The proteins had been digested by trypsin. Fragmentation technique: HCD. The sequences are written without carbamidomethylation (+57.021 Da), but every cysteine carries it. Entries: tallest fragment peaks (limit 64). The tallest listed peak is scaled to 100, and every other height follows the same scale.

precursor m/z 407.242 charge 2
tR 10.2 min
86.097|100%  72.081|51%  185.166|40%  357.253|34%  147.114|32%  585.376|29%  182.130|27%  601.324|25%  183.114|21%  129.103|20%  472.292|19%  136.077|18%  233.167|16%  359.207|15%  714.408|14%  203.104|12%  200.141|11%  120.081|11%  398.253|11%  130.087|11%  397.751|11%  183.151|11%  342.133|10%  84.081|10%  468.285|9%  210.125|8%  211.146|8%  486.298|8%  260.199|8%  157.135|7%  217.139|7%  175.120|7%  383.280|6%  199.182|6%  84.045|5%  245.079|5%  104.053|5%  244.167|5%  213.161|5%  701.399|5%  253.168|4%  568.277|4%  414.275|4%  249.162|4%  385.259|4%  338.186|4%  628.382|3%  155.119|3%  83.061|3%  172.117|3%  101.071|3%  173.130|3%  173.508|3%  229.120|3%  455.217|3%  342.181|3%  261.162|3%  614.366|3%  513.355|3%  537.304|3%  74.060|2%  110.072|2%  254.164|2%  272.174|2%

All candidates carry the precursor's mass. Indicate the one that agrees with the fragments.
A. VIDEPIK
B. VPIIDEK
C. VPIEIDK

A (VIDEPIK).

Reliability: secure
Peaks accounted for: 86.097 imm(L/I), 72.081 imm(V), 185.166 a2+, 357.253 y3+, 147.114 y1+, 601.324 y5+, 129.103 y1-H2O+, 714.408 y6+, 130.087 y1-NH3+, 183.151 internal PI-CO, 342.133 internal DEP, 84.081 imm(K-NH3), 468.285 y4-H2O+, 211.146 internal PI, 486.298 y4+, 260.199 y2+, 84.045 imm(E-H2O), 245.079 internal DE, 213.161 b2+, 229.120 internal ID, 455.217 internal IDEP